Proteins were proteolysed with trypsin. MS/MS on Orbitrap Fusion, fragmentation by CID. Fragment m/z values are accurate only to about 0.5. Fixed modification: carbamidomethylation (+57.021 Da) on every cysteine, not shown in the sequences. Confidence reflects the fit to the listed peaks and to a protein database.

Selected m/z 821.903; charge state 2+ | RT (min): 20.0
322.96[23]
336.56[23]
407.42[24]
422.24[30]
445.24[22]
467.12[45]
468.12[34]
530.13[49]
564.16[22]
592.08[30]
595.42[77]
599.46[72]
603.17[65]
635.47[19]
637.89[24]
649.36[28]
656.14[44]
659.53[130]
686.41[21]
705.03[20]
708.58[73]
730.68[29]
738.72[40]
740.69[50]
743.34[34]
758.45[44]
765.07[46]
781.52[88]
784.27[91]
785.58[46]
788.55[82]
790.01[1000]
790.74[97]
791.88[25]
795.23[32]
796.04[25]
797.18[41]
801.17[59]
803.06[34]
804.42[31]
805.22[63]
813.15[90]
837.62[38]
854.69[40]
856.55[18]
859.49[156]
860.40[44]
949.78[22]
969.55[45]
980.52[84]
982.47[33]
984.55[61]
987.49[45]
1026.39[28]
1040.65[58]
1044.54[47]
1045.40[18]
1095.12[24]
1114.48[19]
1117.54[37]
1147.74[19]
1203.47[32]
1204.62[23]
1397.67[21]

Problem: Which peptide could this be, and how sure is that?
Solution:
  LNFSHGKAEEHM[+15.9949]AR, very high

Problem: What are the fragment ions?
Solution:
y7	859.49
y5	659.53
b7	784.27
prec-H2O^2	813.15
y6	788.55
y12^2	708.58
b5	599.46
b9	984.55
y4	530.13
y9	1044.54
y8	987.49
y8-H2O	969.55
y7 M+1	860.40
b8-H2O	837.62
b4-NH3	445.24
y9 M+1	1045.40

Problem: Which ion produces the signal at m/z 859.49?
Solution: That peak, m/z 859.49, is y7: the last 7 residues (AEEHMAR), charge 1+.

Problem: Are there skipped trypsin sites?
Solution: Count: 1. Location: after K7.

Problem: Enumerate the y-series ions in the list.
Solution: y4, y5, y6, y7, y8, y9 and y12.

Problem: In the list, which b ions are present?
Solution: b5, b7 and b9.